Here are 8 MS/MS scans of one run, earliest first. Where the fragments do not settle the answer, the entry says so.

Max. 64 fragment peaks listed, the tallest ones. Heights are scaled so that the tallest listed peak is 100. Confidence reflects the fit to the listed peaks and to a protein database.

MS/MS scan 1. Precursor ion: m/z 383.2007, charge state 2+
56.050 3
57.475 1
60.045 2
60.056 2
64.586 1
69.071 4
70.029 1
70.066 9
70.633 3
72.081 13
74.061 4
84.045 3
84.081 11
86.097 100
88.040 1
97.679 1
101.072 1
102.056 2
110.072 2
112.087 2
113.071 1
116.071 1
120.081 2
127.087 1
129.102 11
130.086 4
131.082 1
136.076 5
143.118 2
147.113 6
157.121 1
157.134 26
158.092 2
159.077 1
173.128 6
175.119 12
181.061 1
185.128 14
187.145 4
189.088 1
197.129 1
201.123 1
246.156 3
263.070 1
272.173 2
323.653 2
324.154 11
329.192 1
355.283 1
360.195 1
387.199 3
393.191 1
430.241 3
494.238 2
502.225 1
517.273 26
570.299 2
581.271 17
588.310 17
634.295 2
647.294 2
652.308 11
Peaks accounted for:
175.119 → y(1)
246.156 → y(2)
393.191 → y(3)
494.238 → y(4)
581.271 → y(5)
652.308 → y(6)
185.128 → b(2)
158.092 → y(1)-17
329.192 → y(3)-64
430.241 → y(4)-64
517.273 → y(5)-64
588.310 → y(6)-64
634.295 → y(6)-18
157.134 → a(2)
131.082 → int AS-28
159.077 → int AS
189.088 → int ST
60.045 → imm(S)
74.061 → imm(T)
86.097 → imm(L/I)
112.087 → imm(R-17)
Candidate sequences:
- IASTM[Oxidation]AR: 95%
Observed mass: 764.387 Da

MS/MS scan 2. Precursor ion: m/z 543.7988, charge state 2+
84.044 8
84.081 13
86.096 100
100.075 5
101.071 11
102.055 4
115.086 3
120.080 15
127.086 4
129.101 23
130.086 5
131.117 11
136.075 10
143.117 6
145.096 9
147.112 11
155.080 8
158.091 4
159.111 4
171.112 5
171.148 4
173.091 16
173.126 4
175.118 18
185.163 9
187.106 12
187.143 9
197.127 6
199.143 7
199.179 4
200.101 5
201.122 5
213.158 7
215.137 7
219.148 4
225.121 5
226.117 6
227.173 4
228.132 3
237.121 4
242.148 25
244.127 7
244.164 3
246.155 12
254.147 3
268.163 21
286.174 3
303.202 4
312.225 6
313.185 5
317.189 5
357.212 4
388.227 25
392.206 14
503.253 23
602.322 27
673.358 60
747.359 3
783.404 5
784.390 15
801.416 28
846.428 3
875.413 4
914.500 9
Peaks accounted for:
175.118 → y(1)
246.155 → y(2)
317.189 → y(3)
388.227 → y(4)
503.253 → y(5)
602.322 → y(6)
673.358 → y(7)
801.416 → y(8)
914.500 → y(9)
173.091 → b(2)
286.174 → b(3)
158.091 → y(1)-17
783.404 → y(8)-18
784.390 → y(8)-17
392.206 → y(8)-18(2+)
155.080 → b(2)-18
268.163 → b(3)-18
145.096 → a(2)
143.117 → int AV-28
171.112 → int AV
187.143 → int TL-28
197.127 → int TL-18
200.101 → int QA
215.137 → int TL
242.148 → int LQ
313.185 → int LQA
84.044 → imm(Q-17)
86.096 → imm(L/I)
101.071 → imm(Q)
Candidate sequences:
- ATLQAVDAAAR: 99%
Observed mass: 1085.583 Da

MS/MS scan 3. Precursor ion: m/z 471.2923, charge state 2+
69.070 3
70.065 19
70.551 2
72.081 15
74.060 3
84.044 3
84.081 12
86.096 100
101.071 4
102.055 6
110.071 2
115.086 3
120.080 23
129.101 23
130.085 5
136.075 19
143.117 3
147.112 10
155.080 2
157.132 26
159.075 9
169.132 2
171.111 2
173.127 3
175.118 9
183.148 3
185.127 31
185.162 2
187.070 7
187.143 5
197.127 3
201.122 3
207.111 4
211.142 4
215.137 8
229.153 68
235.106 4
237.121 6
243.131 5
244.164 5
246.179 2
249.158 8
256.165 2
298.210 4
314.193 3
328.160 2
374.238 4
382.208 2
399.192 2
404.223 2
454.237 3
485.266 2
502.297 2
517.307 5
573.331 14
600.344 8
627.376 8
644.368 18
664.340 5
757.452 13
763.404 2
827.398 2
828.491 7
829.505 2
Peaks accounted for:
147.112 → y(1)
246.179 → y(2)
374.238 → y(3)
502.297 → y(4)
573.331 → y(5)
644.368 → y(6)
757.452 → y(7)
828.491 → y(8)
185.127 → b(2)
298.210 → b(3)
129.101 → y(1)-18
130.085 → y(1)-17
229.153 → y(2)-17
485.266 → y(4)-17
157.132 → a(2)
256.165 → int ALA
328.160 → int AQQ
72.081 → imm(V)
84.044 → imm(Q-17)
84.081 → imm(K-17)
86.096 → imm(L/I)
101.071 → imm(Q)
Candidate sequences:
- IALAAQQVK: 99%
Observed mass: 940.570 Da

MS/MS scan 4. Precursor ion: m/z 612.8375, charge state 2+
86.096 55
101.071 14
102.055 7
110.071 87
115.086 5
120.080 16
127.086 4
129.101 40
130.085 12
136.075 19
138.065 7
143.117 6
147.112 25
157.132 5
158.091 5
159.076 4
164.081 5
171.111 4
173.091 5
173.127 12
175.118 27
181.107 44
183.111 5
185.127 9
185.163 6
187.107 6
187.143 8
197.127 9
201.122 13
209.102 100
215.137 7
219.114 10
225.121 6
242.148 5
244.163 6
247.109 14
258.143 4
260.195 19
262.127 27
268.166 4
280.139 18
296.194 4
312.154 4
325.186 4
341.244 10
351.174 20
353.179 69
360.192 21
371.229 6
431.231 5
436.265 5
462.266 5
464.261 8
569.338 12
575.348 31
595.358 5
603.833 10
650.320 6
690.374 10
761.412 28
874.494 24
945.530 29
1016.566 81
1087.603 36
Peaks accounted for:
175.118 → y(1)
462.266 → y(4)
575.348 → y(5)
690.374 → y(6)
761.412 → y(7)
874.494 → y(8)
945.530 → y(9)
1016.566 → y(10)
1087.603 → y(11)
209.102 → b(2)
280.139 → b(3)
351.174 → b(4)
464.261 → b(5)
650.320 → b(7)
158.091 → y(1)-17
262.127 → b(3)-18
181.107 → a(2)
436.265 → a(5)
603.833 → precursor-18(2+)
157.132 → int AI-28
173.127 → int TV-28
183.111 → int TV-18
185.127 → int AI
187.107 → int VS
187.143 → int IT-28
197.127 → int IT-18
201.122 → int TV
215.137 → int IT
86.096 → imm(L/I)
110.071 → imm(H)
Candidate sequences:
- HAAAIADITVSR: 99%
Observed mass: 1223.660 Da

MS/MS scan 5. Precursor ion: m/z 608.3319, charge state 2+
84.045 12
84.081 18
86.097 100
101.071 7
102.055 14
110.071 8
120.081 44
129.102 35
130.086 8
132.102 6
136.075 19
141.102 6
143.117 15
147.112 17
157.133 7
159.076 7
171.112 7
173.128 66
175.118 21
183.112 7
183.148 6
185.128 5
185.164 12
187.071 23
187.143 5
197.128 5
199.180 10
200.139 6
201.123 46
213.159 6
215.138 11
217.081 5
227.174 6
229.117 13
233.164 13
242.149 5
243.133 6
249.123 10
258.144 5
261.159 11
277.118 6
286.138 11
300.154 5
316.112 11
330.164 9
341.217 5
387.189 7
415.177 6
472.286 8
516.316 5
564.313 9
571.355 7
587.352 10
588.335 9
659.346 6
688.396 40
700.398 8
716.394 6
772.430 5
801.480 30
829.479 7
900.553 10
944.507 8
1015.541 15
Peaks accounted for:
147.112 → y(1)
588.335 → y(5)
716.394 → y(6)
829.479 → y(7)
944.507 → y(8)
1015.541 → y(9)
201.123 → b(2)
387.189 → b(4)
129.102 → y(1)-18
130.086 → y(1)-17
258.144 → y(2)-18
183.112 → b(2)-18
173.128 → a(2)
300.154 → int LAD
84.045 → imm(E-18)
84.081 → imm(K-17)
86.097 → imm(L/I)
101.071 → imm(Q)
102.055 → imm(E)
Candidate sequences:
- SLADLQAQLEK: 95%
Observed mass: 1214.649 Da

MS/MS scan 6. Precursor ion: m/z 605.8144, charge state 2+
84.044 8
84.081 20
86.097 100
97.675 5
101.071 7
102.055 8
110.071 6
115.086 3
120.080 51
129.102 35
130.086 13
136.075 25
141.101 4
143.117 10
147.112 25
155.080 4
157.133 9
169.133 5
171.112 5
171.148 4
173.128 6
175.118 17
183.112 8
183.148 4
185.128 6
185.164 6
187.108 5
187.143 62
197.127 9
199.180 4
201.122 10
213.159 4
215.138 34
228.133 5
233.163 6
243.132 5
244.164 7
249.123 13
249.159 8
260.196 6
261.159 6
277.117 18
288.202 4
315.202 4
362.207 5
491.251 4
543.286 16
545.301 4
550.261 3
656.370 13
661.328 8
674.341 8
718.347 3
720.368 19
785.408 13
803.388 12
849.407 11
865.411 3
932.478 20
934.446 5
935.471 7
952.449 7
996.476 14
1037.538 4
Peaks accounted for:
175.118 → y(1)
550.261 → y(4)
720.368 → y(6)
849.407 → y(7)
996.476 → y(8)
215.138 → b(2)
362.207 → b(3)
491.251 → b(4)
543.286 → y(5)-64
656.370 → y(6)-64
785.408 → y(7)-64
932.478 → y(8)-64
197.127 → b(2)-18
187.143 → a(2)
143.117 → int IG-28
171.112 → int IG
233.163 → int LF-28
243.132 → int EI
249.123 → int FE-28
261.159 → int LF
277.117 → int FE
84.044 → imm(E-18)
86.097 → imm(L/I)
102.055 → imm(E)
120.080 → imm(F)
Candidate sequences:
- TLFEIGEM[Oxidation]VR: 40%
Observed mass: 1209.614 Da

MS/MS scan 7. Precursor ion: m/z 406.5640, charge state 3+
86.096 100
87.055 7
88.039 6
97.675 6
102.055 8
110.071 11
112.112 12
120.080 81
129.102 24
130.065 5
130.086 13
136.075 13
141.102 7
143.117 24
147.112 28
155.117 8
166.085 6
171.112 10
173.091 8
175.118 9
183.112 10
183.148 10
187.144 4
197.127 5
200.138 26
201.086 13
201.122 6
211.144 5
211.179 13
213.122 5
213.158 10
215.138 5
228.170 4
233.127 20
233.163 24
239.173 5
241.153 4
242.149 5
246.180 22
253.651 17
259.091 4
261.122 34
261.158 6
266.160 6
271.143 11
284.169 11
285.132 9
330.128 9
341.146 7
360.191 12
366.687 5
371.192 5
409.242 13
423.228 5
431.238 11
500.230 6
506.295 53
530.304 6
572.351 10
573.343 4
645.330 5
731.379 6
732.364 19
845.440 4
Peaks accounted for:
147.112 → y(1)
246.180 → y(2)
409.242 → y(3)
506.295 → y(4)
253.651 → y(4)(2+)
171.112 → b(2)
242.149 → b(3)
371.192 → b(4)
500.230 → b(5)
129.102 → y(1)-18
130.086 → y(1)-17
228.170 → y(2)-18
143.117 → a(2)
330.128 → int AEE
360.191 → int VPY
86.096 → imm(L/I)
102.055 → imm(E)
136.075 → imm(Y)
Candidate sequences:
- GLAEELVPYVK: 99%
Observed mass: 1216.670 Da

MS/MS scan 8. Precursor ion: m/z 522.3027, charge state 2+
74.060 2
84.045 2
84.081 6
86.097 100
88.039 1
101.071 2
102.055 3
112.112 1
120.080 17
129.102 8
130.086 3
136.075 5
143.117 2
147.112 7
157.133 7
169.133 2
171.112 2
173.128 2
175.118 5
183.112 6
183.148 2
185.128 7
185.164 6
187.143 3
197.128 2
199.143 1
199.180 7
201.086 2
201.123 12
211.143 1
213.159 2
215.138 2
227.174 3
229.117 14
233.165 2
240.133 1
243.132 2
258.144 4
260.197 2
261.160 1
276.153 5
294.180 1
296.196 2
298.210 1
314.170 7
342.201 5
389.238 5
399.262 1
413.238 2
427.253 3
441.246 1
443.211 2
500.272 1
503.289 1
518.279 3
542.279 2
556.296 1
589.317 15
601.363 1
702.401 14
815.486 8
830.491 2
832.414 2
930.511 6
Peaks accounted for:
147.112 → y(1)
276.153 → y(2)
389.238 → y(3)
702.401 → y(6)
815.486 → y(7)
229.117 → b(2)
342.201 → b(3)
413.238 → b(4)
542.279 → b(5)
129.102 → y(1)-18
130.086 → y(1)-17
258.144 → y(2)-18
102.055 → a(1)
201.123 → a(2)
157.133 → int IA-28
185.128 → int IA
185.164 → int VI-28
199.180 → int LL-28
201.086 → int AE
213.159 → int VI
215.138 → int EL-28
227.174 → int LL
243.132 → int EL
314.170 → int IAE
427.253 → int IAEL
84.045 → imm(E-18)
84.081 → imm(K-17)
86.097 → imm(L/I)
Candidate sequences:
- EVIAELLEK: 90%
Observed mass: 1042.591 Da

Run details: Digested with trypsin. How were the spectra acquired? On Q Exactive Plus, using HCD.